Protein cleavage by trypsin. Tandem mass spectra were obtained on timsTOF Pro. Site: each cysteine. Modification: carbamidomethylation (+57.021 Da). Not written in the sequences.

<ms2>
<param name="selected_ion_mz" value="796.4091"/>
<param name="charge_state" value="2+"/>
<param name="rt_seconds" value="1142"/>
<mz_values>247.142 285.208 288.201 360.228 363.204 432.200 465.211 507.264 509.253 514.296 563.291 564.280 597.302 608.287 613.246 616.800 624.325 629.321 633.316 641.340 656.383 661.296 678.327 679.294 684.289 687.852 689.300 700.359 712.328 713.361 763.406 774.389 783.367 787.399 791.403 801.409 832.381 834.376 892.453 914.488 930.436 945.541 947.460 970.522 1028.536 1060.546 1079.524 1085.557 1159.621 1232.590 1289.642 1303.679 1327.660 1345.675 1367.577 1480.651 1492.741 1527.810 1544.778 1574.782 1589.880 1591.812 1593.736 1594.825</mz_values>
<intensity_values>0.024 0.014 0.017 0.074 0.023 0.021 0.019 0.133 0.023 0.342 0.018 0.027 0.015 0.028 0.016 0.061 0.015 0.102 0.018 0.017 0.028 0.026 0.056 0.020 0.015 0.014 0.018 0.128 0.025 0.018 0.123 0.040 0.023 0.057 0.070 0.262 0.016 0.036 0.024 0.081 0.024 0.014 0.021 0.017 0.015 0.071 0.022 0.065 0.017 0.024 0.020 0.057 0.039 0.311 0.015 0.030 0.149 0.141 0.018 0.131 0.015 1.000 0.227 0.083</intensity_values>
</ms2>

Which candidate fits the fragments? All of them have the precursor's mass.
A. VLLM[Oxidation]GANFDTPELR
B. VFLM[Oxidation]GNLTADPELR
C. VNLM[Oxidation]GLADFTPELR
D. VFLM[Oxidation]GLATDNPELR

Option B.

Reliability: very high, 99%
Peak identities:
- b2, 247.14
- y2, 288.20
- b3, 360.23
- b4, 507.26
- y4, 514.30
- b5, 564.28
- y11-NH3^2, 608.29
- y11^2, 616.80
- y5, 629.32
- b6-NH3, 661.30
- b6, 678.33
- y6, 700.36
- b7-NH3, 774.39
- precursor-H2O^2, 787.40
- b7, 791.40
- y7, 801.41
- b8, 892.45
- y8, 914.49
- y9, 1028.54
- y10, 1085.56
- y11, 1232.59
- y12-H2O, 1327.66
- y12, 1345.68
- y13, 1492.74
- precursor, 1591.81